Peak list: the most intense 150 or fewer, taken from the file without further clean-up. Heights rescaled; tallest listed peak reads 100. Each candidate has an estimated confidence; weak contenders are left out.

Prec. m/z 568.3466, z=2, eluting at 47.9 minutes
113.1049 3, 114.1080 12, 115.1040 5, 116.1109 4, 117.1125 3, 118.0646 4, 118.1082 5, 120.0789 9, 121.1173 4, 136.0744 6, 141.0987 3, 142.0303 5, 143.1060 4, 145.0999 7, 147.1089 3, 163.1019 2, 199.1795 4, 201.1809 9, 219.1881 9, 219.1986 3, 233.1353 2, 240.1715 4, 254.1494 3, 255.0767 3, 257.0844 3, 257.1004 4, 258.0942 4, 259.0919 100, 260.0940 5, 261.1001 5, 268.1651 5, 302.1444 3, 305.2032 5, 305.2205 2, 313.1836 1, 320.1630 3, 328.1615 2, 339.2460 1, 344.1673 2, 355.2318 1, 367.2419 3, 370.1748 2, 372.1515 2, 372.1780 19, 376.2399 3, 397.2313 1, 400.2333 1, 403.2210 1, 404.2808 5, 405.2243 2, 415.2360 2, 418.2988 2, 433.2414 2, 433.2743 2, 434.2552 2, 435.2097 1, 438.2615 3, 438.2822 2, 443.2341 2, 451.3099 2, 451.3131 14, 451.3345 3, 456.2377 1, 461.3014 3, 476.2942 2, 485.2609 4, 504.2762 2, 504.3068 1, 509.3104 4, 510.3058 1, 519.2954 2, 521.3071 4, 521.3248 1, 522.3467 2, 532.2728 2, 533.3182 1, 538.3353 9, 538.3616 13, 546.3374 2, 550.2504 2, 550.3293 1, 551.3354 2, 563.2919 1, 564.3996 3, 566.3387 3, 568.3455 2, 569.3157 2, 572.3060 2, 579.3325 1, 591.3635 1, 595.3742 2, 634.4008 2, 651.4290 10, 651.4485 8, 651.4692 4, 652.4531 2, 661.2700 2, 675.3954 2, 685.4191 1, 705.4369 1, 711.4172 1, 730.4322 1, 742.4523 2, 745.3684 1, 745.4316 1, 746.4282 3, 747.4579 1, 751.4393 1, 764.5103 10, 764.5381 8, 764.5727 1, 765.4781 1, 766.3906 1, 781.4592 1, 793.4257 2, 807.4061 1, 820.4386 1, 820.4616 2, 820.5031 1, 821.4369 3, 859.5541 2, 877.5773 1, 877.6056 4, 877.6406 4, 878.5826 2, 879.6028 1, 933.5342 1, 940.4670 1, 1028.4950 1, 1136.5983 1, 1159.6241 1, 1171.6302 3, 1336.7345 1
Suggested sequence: EELLSLK[+304.2054]
Posterior probability: 0.90
Also possible: none found
Modified residues: an iTRAQ 8-plex tag on K7 | Formula: C44[13C]7H90N11[15N]O16 | Matched intensity: 40% | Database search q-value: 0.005 | Precursor neutral mass: 1134.679 Da | Residues whose order the peaks leave open: none
Fragment ions: 113.10 reporter ion; 114.11 reporter ion; 115.10 reporter ion; 116.11 reporter ion; 117.11 reporter ion; 118.11 reporter ion; 121.12 reporter ion; 259.09 b2+; 260.09 b2+ M+1; 372.18 b3+; 451.31 y1+; 485.26 b4+; 564.40 y2+; 568.35 prec++; 634.40 y3-NH3+; 651.43 y3+; 764.51 y4+; 877.61 y5+

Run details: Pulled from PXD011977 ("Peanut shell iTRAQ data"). Source species: Arachis hypogaea. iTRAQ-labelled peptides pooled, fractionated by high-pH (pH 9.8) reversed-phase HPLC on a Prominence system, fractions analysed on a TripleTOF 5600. Sample details: run type: fraction series; material: shell; extract: high-pH reversed-phase peptide fraction; itraq channels: mixed treatment conditions. Peptides were produced with trypsin as the protease. The spectra were recorded on TripleTOF 5600.